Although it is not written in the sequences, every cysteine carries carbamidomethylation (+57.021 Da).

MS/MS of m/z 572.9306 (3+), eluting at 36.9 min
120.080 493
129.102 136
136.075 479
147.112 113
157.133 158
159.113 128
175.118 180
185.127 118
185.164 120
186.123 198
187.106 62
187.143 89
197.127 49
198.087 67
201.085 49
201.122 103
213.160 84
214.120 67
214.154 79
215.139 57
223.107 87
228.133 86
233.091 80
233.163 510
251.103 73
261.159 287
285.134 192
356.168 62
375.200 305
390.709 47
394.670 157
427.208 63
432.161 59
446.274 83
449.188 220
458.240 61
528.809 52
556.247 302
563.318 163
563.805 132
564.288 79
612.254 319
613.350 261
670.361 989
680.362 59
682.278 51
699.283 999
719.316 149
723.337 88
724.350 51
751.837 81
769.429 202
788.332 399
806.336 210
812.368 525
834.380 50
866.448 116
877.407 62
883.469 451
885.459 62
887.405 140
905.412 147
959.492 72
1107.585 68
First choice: HFAAEYSVLSYNCR (near certain, 99%)
Modified residues: only the fixed ones; Elemental formula: C76H109N21O23S; Theoretical neutral mass: 1715.7726 Da; Precursor mass error: -1.5 ppm; Matched intensity: 51%; Backbone bonds with an ion: 11 of 13; Protein match: Centromere/kinetochore protein zw10 homolog (czw-1, Q19642); Observed mass: 1715.770 Da; Residues the ladder does not order: H1-F2, N12-C13
Peak annotations: 120.080 -> imm. F, 136.075 -> imm. Y, 159.113 -> int SV-CO, 175.118 -> y_1, 185.164 -> int VL-CO, 187.106 -> int SV, 201.085 -> int AE, 201.122 -> int LS, 213.160 -> int VL, 223.107 -> int YS-CO, 233.091 -> int YS-H2O, 251.103 -> int YS, 285.134 -> b_2, 356.168 -> b_3, 394.670 -> b_7-H2O^2, 427.208 -> b_4, 432.161 -> y_3-NH3, 449.188 -> y_3, 556.247 -> b_5, 612.254 -> y_4, 699.283 -> y_5, 719.316 -> b_6, 788.332 -> b_7-H2O, 806.336 -> b_7, 812.368 -> y_6, 887.405 -> b_8-H2O, 905.412 -> b_8

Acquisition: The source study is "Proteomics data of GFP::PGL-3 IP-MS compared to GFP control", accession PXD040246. Organism of origin: Caenorhabditis elegans. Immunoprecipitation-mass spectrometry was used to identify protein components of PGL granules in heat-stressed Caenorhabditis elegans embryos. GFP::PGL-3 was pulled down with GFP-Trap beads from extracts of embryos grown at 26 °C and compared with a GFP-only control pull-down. Conditions of this sample: material: embryos; treatment: heat stress (26 °C); extract: GFP-Trap immunoprecipitation. Protease used: trypsin. Spectra were recorded on Orbitrap Exploris 480 using HCD fragmentation.